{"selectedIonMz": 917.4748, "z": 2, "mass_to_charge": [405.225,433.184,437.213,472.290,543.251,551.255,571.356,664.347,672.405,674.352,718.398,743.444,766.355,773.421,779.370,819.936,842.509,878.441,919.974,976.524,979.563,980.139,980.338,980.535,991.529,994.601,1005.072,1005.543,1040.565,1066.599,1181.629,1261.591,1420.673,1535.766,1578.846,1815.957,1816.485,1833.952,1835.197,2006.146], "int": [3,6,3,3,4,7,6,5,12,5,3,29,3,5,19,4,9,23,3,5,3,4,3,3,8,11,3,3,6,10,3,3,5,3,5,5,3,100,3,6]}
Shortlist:
  SC(cam)GKPVEDFIQELLAK - 0.60
  other - 0.40
Annotated peaks: 1833.95 prec, 433.18 b_4, 472.29 y_8-H2O++, 1261.59 b_11

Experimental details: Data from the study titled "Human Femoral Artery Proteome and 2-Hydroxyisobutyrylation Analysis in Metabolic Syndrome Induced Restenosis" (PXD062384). Sample origin: Homo sapiens. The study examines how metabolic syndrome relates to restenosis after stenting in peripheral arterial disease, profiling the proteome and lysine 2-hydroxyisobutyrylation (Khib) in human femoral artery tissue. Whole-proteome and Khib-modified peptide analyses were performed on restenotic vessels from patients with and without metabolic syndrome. Peptides were generated by digestion with trypsin. Spectra from timsTOF Pro. Where isotope peaks gave a fragment's charge, it was converted to its singly charged m/z.